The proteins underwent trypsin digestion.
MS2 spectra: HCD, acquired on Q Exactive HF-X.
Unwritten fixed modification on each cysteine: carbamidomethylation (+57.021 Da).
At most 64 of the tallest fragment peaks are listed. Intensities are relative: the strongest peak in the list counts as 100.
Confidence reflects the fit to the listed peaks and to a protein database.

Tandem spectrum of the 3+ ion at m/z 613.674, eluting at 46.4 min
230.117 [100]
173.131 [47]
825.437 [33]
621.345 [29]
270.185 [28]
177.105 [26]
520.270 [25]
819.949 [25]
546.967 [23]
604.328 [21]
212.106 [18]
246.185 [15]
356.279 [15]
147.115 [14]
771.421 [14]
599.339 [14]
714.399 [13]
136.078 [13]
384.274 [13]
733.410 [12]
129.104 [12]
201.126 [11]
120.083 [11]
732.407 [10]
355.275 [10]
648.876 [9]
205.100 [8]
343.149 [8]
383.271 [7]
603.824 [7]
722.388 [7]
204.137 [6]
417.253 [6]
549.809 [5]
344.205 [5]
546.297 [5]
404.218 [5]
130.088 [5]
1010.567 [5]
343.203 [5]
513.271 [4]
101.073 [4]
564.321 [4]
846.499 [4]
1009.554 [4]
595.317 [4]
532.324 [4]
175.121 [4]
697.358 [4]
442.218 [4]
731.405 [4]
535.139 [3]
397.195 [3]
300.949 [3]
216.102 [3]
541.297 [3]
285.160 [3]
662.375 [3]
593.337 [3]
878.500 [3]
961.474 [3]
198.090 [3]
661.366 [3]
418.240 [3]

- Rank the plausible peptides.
  #1 SIPNMVVIRPADGNEVK (confidence 99%)

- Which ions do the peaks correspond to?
  y1-H2O 129.104
y1-NH3 130.088
y1 147.115
a2 173.131
b2 201.126
y2 246.185
a3 270.185
PNM internal 343.149
PNMV internal 442.218
y10-NH3++ 541.297
y5 546.297
y15+++ 546.967
y10++ 549.809
y11++ 599.339
y12++ 648.876
y13++ 714.399
y14++ 771.421
y15++ 819.949